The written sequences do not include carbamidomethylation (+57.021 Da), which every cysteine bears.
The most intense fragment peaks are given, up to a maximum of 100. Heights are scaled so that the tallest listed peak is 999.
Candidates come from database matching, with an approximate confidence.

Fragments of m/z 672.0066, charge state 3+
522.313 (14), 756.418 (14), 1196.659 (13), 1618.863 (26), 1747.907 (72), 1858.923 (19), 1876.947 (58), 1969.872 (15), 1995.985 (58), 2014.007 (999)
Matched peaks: 2014.007 is p | 1747.907 is y14 | 1876.947 is y15 | 1618.863 is y13 | 1858.923 is y15-H2O | 756.418 is y6 | 522.313 is y4 | 1196.659 is y10
Best match: HEEHERPPFVAYPHLR
Confidence in the match: 90%
Mods: none; Chemical formula: C92H132N28O24; Species: Mus musculus

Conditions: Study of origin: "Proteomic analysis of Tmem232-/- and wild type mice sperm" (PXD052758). Source organism: Mus musculus. Sample details: material: sperm from caudal epididymis; time: 8 weeks old; multiplexed genotypes: Tmem232 knockout and wild type. Digestion of the proteins employed trypsin. Data were collected on timsTOF Pro. Charge deconvolution was applied to those fragments whose charge was readable.